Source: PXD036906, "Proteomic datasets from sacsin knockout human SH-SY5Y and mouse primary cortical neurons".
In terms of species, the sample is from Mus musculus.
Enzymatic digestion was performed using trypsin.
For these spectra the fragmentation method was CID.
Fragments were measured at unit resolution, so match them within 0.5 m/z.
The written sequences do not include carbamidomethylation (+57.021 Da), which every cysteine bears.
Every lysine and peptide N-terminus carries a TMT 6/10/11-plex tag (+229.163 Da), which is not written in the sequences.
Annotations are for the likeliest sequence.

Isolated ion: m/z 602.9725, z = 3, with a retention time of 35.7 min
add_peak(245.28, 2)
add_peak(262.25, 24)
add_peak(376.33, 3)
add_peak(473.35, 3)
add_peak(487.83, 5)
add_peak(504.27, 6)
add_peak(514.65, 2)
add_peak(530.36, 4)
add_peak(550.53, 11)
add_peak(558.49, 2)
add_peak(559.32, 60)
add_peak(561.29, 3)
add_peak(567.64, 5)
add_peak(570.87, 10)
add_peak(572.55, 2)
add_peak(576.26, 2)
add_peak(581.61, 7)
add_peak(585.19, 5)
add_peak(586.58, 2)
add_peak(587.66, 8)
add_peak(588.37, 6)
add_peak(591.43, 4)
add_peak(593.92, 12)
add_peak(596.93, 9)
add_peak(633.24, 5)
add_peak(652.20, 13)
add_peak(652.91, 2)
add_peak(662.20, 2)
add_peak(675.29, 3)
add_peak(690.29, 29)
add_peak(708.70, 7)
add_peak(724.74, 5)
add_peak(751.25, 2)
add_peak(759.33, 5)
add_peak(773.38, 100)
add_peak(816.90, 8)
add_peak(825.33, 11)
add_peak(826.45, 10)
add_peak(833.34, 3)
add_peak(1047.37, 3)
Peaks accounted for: y(2) +SR 262.25 | y(4) +LE 504.27 | y(5) +E 633.24 | y(7) +AE 833.34 | y(9)^2 +QR 559.32 | y(12)^2 +TTE 724.74 | b(3) +ETT 561.29 | b(4) +E 690.29 | b(6)^2 +QR 487.83 | b(8)^2 +AE 587.66 | b(9)^2 +E 652.20 | b(11)^2 +LE 773.38 | b(12)^2 +S 816.90 | y(9)-H2O^2 550.53 | precursor-H2O^3 596.93
Proposed sequence: ETTEQRAEELESR
How sure: confident, 99%
Formula: C70[13C]4H124N21[15N]O30
Calculated monoisotopic mass: 1805.8958 Da
Intensity explained: 71%
Backbone bonds with an ion: 8 of 12
Organism: Mus musculus
Measured neutral mass: 1805.896 Da